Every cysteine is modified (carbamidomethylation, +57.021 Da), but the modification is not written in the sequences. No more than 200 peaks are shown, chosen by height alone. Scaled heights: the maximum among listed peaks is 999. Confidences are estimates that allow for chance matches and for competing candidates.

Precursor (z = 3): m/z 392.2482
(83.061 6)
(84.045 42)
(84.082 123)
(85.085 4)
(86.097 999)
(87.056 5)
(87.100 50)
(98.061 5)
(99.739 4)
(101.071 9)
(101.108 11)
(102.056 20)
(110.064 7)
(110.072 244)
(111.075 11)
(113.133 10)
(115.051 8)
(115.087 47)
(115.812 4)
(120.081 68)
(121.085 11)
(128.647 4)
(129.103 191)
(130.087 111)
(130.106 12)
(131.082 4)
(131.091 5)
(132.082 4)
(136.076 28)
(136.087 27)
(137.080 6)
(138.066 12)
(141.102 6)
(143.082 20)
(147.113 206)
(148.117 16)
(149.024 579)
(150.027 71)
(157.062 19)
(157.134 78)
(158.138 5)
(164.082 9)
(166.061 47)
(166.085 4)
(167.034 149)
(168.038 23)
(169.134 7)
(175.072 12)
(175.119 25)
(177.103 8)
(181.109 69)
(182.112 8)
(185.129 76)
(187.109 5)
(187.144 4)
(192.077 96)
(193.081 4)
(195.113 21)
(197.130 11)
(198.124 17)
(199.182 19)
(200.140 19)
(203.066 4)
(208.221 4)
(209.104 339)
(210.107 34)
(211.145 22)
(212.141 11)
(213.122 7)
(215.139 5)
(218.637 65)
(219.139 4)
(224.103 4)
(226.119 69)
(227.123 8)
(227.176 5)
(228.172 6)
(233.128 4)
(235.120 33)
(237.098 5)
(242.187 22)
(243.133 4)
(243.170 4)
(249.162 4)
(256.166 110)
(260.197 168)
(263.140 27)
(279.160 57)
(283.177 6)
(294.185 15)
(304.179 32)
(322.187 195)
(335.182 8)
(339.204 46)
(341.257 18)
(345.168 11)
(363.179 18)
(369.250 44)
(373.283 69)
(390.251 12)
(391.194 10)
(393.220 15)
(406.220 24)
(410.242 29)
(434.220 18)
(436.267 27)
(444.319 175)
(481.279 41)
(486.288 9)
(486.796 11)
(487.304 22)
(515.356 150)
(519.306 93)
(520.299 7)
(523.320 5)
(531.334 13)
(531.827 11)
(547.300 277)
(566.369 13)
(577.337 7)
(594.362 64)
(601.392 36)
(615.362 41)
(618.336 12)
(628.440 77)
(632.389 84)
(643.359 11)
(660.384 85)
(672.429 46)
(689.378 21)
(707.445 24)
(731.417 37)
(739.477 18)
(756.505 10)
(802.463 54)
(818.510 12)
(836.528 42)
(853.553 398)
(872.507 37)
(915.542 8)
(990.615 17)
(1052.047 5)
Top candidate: LAHPQLAALLK
Match probability: 99%
Runners-up: nothing close
Precursor mass error: -0.5 ppm
Cleavages seen: 10 of 10
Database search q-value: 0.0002
Precursor neutral mass: 1173.723 Da
Stretches of unproven order: none
Fragment annotation:
147.11	y1+
260.20	y2+
373.28	y3+
187.14	y3++
444.32	y4+
515.36	y5+
628.44	y6+
756.51	y7+
853.55	y8+
990.62	y9+
531.33	y10++
185.13	b2+
322.19	b3+
547.30	b5+
660.38	b6+
731.42	b7+
802.46	b8+
915.54	b9+
129.10	y1-H2O+
130.09	y1-NH3+
242.19	y2-H2O+
243.17	y2-NH3+
739.48	y7-NH3+
836.53	y8-NH3+
304.18	b3-H2O+
643.36	b6-NH3+
157.13	a2+
519.31	a5+
632.39	a6+
115.09	internal AA-CO
143.08	internal AA
181.11	internal AH-CO
198.12	internal PQ-CO
199.18	internal LL-CO
209.10	internal AH
226.12	internal PQ
227.18	internal LL
235.12	internal HP
256.17	internal LAA
339.20	internal PQL
363.18	internal HPQ
369.25	internal LAAL
410.24	internal PQLA
481.28	internal PQLAA
594.36	internal PQLAAL
84.05	imm(Q-NH3)
84.08	imm(K-NH3)
86.10	imm(L/I)
101.07	imm(Q)
101.11	imm(K)
110.07	imm(H)
85.09	imm(K-NH3) M+1
87.10	imm(L/I) M+1
111.08	imm(H) M+1
130.11	y1-H2O+ M+1
131.09	y1-NH3+ M+1
148.12	y1+ M+1
158.14	a2+ M+1
182.11	internal AH-CO M+1
210.11	internal AH M+1
227.12	internal PQ M+1

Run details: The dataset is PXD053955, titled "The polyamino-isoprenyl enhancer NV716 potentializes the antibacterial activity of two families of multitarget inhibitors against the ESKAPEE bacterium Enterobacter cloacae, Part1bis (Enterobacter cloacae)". The specimen is from Enterobacter cloacae. Experimental condition: strain: ATCC 23355; material: cell lysate; extract: streptavidin enrichment of click-labelled proteins. Proteins were cut into peptides with trypsin. Spectrometer: Q Exactive Plus. Fragments with a clear isotope pattern were recalculated as singly charged ions.